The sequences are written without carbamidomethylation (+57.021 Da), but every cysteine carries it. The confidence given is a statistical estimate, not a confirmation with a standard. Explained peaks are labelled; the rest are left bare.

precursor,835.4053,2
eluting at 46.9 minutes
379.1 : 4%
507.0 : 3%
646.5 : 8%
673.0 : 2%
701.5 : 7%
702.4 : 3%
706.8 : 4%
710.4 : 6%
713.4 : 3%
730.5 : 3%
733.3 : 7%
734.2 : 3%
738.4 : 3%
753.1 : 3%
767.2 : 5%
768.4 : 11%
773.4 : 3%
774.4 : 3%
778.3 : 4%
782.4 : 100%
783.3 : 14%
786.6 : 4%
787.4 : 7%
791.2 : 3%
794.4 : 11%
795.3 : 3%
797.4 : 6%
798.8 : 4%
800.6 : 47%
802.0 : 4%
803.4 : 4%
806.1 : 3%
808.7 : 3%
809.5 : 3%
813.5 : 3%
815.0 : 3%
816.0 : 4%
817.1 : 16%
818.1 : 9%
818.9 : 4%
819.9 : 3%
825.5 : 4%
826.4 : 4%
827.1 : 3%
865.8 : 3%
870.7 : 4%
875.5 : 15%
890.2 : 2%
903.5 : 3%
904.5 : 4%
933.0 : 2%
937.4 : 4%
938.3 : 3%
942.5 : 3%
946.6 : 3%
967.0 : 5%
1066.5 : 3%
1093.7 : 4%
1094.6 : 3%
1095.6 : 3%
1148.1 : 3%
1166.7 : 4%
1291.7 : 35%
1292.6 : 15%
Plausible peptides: unassigned
Measured neutral mass: 1668.796 Da

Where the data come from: Protease used: trypsin. Note that fragmentation was by CID. Fragment tolerance: 0.5 m/z.